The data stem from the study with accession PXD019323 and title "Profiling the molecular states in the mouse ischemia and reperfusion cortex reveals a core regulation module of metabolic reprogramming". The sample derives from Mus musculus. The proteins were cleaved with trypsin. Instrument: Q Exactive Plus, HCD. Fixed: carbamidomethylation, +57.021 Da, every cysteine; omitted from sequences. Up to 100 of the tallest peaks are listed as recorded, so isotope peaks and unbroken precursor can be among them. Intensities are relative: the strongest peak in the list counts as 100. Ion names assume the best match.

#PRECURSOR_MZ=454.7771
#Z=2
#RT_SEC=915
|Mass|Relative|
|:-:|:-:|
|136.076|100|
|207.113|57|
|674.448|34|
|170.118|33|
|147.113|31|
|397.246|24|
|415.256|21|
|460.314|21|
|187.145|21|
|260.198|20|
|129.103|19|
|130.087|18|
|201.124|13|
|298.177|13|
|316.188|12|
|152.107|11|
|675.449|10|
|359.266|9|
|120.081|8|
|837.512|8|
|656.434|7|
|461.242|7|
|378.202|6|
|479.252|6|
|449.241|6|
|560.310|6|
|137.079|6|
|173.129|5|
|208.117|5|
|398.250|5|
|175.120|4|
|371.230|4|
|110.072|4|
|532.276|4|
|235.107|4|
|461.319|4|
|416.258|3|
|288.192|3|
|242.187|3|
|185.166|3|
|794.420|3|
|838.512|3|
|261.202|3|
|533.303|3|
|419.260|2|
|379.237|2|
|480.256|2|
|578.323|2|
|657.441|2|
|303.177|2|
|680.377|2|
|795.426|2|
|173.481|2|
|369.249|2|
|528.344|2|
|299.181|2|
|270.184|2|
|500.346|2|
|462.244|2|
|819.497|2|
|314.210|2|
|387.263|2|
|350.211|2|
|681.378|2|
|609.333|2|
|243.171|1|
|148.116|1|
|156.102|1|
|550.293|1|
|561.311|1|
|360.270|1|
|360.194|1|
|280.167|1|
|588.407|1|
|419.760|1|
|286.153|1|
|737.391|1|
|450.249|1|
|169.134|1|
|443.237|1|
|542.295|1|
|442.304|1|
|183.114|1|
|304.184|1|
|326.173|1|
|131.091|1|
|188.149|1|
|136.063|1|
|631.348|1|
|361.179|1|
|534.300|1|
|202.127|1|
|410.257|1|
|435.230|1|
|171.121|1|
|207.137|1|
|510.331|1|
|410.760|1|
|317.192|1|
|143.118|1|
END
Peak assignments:
ion	m/z
y1+	147.113
y2+	260.198
y3+	359.266
y4+	460.314
y5+	674.448
y6+	837.512
y6++	419.260
b2+	235.107
b3+	449.241
b4+	550.293
y1-H2O+	129.103
y1-NH3+	130.087
y2-H2O+	242.187
y2-NH3+	243.171
y4-H2O+	442.304
y5-H2O+	656.434
y6-H2O+	819.497
y6-H2O++	410.257
b4-H2O+	532.276
b5-H2O+	631.348
a2+	207.113
int(TV-CO)	173.129
int(TV-H2O)	183.114
int(TV)	201.124
int(K[hydroxyisobutyryl]T-CO)	288.192
int(K[hydroxyisobutyryl]T-H2O)	298.177
int(TVI)	314.210
int(K[hydroxyisobutyryl]T)	316.188
int(YK[hydroxyisobutyryl]-CO)	350.211
int(YK[hydroxyisobutyryl])	378.202
int(K[hydroxyisobutyryl]TV-H2O)	397.246
int(K[hydroxyisobutyryl]TV)	415.256
int(YK[hydroxyisobutyryl]T-H2O)	461.242
int(YK[hydroxyisobutyryl]T)	479.252
int(K[hydroxyisobutyryl]TVI)	528.344
int(YK[hydroxyisobutyryl]TV)	578.323
immonium Y	136.076
y1-NH3+ 13C	131.091
immonium Y 13C	137.079
y1+ 13C	148.116
int(TV) 13C	202.127
a2+ 13C	208.117
y2+ 13C	261.202
int(K[hydroxyisobutyryl]T-H2O) 13C	299.181
int(K[hydroxyisobutyryl]T) 13C	317.192
y3+ 13C	360.270
int(K[hydroxyisobutyryl]TV-H2O) 13C	398.250
y6-H2O++ 13C	410.760
int(K[hydroxyisobutyryl]TV) 13C	416.258
y6++ 13C	419.760
b3+ 13C	450.249
y4+ 13C	461.319
int(YK[hydroxyisobutyryl]T-H2O) 13C	462.244
int(YK[hydroxyisobutyryl]T) 13C	480.256
y5-H2O+ 13C	657.441
y5+ 13C	675.449
y6+ 13C	838.512
Leading candidate: AYK[hydroxyisobutyryl]TVIK [90%]
Modifications: hydroxyisobutyrylation on K3; Elemental formula: C43H73N9O12; Calculated monoisotopic mass: 907.5379 Da; Error: +2.0 ppm; Backbone bonds with an ion: 6 of 6; Species: Mus musculus